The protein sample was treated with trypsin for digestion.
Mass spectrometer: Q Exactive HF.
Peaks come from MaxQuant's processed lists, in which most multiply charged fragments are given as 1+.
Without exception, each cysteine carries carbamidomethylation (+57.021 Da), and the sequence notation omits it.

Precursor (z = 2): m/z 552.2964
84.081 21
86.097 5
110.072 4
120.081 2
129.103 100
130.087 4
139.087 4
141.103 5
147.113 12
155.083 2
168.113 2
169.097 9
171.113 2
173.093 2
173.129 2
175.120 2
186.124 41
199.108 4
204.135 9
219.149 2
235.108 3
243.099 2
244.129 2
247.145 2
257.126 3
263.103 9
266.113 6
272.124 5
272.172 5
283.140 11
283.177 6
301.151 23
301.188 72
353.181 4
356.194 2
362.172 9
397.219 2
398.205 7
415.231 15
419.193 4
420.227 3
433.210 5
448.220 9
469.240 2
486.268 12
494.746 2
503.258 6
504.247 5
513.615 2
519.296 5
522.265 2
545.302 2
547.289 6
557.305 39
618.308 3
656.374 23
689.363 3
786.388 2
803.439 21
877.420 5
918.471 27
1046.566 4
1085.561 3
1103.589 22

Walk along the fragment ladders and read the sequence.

The neutral mass of the precursor (m/z 552.2964, 2+) is 1102.578 Da.

y series read C-terminus first; origin at water plus a proton (19.018):
y1 147.113: +128.095 = K
y2 204.135: +57.022 = G
y3 301.188: +97.053 = P
y4 415.231: +114.043 = N
y5 486.268: +71.037 = A
y6 557.305: +71.037 = A
y7 656.374: +99.069 = V
y8 803.439: +147.065 = F
y9 918.471: +115.032 = D
y10 1046.566: +128.095 = K
What is left from the last y ion to MH+: 57.02 = G

The b series goes from the N-terminus, and its starting value is a proton (1.007):
b2 186.124: +185.117 = a gap that could be G + K
b3 301.151: +115.027 = D
b4 448.220: +147.069 = F
b5 547.289: +99.069 = V
b7 689.363: +142.074 = maybe A + A

The peptide in the match is GKDFVAANPGK, at 1102.577 Da by calculation.

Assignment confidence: confident
Ion assignments:
y1: 147.113
y2: 204.135
y3: 301.188
y4: 415.231
y5: 486.268
y6: 557.305
y7: 656.374
y8: 803.439
y9: 918.471
y10: 1046.566
b2: 186.124
b3: 301.151
b4: 448.220
b5: 547.289
b7: 689.363
y1-H2O: 129.103
y1-NH3: 130.087
y3-H2O: 283.177
y4-H2O: 397.219
y4-NH3: 398.205
y5-NH3: 469.240
b2-H2O: 168.113
b2-NH3: 169.097
b3-H2O: 283.140
a4: 420.227
a5: 519.296
p: 1103.589
internal-PG: 155.083
internal-VA: 171.113
internal-FV-CO: 219.149
internal-DF-CO: 235.108
internal-KD: 244.129
internal-FV: 247.145
internal-AAN: 257.126
internal-DF: 263.103
internal-VAAN: 356.194
internal-DFV: 362.172
internal-DFVA: 433.210
imm K-NH3: 84.081
imm F: 120.081